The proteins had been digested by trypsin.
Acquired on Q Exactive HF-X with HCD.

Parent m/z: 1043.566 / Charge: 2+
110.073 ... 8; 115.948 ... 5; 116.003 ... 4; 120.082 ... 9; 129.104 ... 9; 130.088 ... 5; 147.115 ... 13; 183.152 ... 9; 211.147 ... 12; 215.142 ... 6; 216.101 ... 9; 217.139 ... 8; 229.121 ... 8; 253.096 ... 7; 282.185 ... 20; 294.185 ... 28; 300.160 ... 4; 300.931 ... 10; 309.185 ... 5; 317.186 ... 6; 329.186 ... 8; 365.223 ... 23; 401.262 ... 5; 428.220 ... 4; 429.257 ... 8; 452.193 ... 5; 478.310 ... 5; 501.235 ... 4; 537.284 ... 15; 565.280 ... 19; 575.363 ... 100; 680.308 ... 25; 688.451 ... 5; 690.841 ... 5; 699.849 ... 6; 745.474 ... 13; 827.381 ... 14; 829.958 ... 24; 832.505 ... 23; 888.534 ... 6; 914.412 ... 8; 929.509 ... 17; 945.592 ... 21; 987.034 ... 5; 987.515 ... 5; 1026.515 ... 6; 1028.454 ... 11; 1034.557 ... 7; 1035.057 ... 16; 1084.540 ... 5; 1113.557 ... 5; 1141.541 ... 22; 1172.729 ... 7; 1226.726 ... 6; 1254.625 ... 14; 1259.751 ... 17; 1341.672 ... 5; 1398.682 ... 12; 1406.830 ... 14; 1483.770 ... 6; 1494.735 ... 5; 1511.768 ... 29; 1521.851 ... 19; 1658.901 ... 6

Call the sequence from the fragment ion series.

Precursor m/z 1043.566, charge 2+, neutral mass 2085.117 Da.

The y ions, taken from the C-terminus, build up from water plus a proton (19.018):
y1 147.115: +128.097 = K
y2 294.185: +147.070 = F
y3 365.223: +71.038 = A
y4 478.310: +113.087 = L/I
y5 575.363: +97.053 = P
y6 688.451: +113.088 = L/I
y7 745.474: +57.023 = G
y8 832.505: +87.031 = S
y9 945.592: +113.087 = L/I
y11 1172.729: +227.137 = tentatively A + R, or L/I + N, or Q + V, order unknown
y12 1259.751: +87.022 = S
y13 1406.830: +147.079 = F
y14 1521.851: +115.021 = D
y15 1658.901: +137.050 = H
MH+ exceeds the last y ion by 427.22, corresponding to an unassigned stretch

We read the b series from the N-terminus, starting from a proton (1.007):
b2 229.121: +228.114 = tentatively D + L/I, or E + V, order unknown
b3 300.160: +71.039 = A
b4 428.220: +128.060 = Q
b5 565.280: +137.060 = H
b6 680.308: +115.028 = D
b7 827.381: +147.073 = F
b8 914.412: +87.031 = S
b9 1028.454: +114.042 = N
b10 1141.541: +113.087 = L/I
b11 1254.625: +113.084 = L/I
b12 1341.672: +87.047 = S
b13 1398.682: +57.010 = G
b14 1511.768: +113.086 = L/I

So far the sequence reads [228.114]AQHDFSNLLSGLPLAFK, with masses in place of the unread parts. Mass does not tell L from I, so L stands for either.

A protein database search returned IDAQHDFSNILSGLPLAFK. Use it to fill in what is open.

228.114 = ID (calculated 228.111)
The peptide's calculated mass is 2085.089 Da.

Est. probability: 99%
Fragment matches: 575.36 -> y5, 1511.77 -> b14, 294.19 -> y2, 680.31 -> b6, 829.96 -> y15²⁺, 832.51 -> y8, 365.22 -> y3, 1141.54 -> b10, 945.59 -> y9, 282.19 -> int PLA, 1521.85 -> y14, 565.28 -> b5, 929.51 -> y17²⁺, 1259.75 -> y12, 1035.06 -> precursor-NH3²⁺, 537.28 -> a5, 827.38 -> b7, 1406.83 -> y13, 1254.63 -> b11, 147.12 -> y1, 745.47 -> y7, 1398.68 -> b13, 211.15 -> int LP, 1028.45 -> b9, 120.08 -> immonium F, 129.10 -> y1-H2O, 183.15 -> int LP-CO, 229.12 -> b2, 914.41 -> b8, 429.26 -> int PLAF, 110.07 -> immonium H, 1034.56 -> precursor-H2O²⁺, 253.10 -> int HD, 1172.73 -> y11, 699.85 -> b13²⁺, 1658.90 -> y15, 1483.77 -> a14, 452.19 -> int DAQH, 130.09 -> y1-NH3, 690.84 -> b13-H2O²⁺, 987.03 -> y18²⁺, 478.31 -> y4, 1494.74 -> b14-NH3, 1341.67 -> b12, 688.45 -> y6, 428.22 -> b4, 300.16 -> b3